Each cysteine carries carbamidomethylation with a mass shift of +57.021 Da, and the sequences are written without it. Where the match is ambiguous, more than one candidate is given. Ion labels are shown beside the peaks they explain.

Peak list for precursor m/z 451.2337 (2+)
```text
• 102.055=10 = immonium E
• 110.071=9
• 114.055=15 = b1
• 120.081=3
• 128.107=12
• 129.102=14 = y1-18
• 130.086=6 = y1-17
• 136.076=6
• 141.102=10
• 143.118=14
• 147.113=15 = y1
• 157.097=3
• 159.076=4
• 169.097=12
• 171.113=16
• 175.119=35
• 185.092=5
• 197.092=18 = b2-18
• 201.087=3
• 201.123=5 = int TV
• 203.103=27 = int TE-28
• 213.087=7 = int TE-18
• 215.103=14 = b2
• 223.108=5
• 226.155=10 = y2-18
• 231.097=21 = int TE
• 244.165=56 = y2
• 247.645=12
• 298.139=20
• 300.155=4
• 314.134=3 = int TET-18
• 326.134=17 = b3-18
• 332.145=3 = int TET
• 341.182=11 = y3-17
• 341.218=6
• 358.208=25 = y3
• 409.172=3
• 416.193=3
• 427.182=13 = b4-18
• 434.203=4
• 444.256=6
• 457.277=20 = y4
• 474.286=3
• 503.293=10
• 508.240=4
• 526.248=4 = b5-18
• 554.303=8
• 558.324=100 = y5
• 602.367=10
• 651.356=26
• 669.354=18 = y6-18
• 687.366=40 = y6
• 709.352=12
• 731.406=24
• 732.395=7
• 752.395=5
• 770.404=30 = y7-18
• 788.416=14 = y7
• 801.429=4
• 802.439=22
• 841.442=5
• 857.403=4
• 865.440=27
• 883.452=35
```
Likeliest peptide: (+42.01)-ATETVNPK
How sure: 0.99
Monoisotopic mass: 900.4553 Da; Precursor mass error: -2.7 ppm; Explained intensity: 56%; Cleavages seen: 7 of 7

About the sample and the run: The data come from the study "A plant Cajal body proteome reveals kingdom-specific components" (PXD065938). The biological material was derived from Nicotiana benthamiana. Recorded for this sample: material: leaf nuclear fractions and isolated Cajal bodies; extract: fluorescence-activated sorted nuclei and particles, crosslink reversed; method: label-free, Orbitrap Exploris 480, top20 HCD; pooled peak list. The peptides come from proteins digested with trypsin. Where isotope peaks gave a fragment's charge, it was converted to its singly charged m/z.